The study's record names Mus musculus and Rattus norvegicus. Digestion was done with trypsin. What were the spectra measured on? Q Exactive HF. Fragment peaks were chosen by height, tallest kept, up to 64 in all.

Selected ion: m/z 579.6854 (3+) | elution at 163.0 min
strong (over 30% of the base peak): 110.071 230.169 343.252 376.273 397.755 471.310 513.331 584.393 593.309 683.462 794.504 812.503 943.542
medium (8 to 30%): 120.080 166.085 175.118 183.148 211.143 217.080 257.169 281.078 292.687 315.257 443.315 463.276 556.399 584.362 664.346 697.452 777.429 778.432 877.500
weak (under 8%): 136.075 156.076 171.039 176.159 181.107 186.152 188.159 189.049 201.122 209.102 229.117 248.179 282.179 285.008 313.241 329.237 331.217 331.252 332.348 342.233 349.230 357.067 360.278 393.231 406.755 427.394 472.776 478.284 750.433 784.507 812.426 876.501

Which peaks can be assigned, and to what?
376.27 y1 +K[+229.1629] | 513.33 y2 +H | 257.17 y2++ | 584.36 y3 +A | 292.69 y3++ | 697.45 y4 +L | 349.23 y4++ | 794.50 y5 +P | 397.76 y5++ | 463.28 y6++ +M | 343.25 b1 +[+229.1629]-L | 471.31 b2 +Q | 584.39 b3 +L | 683.46 b4 +V | 812.50 b5 +E | 943.54 b6 +M | 315.26 a1 | 443.32 a2 | 556.40 a3 | 784.51 a5 | 181.11 int. AH-CO | 183.15 int. PL-CO | 201.12 int. VE-CO | 209.10 int. AH | 211.14 int. PL | 229.12 int. VE | 282.18 int. PLA | 110.07 immonium H | 230.17 tag ion

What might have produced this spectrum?
[+229.1629]-LQLVEMPLAHK[+229.1629]
Est. probability: 99%
Other contenders: none in contention

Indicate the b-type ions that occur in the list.
b1, b2, b3, b4, b5 and b6.

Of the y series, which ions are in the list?
y1, y2, y3, y4, y5 and y6.

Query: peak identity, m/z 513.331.
Assignment for m/z 513.331: y2, i.e. the last 2 residues (HK), charge 1+.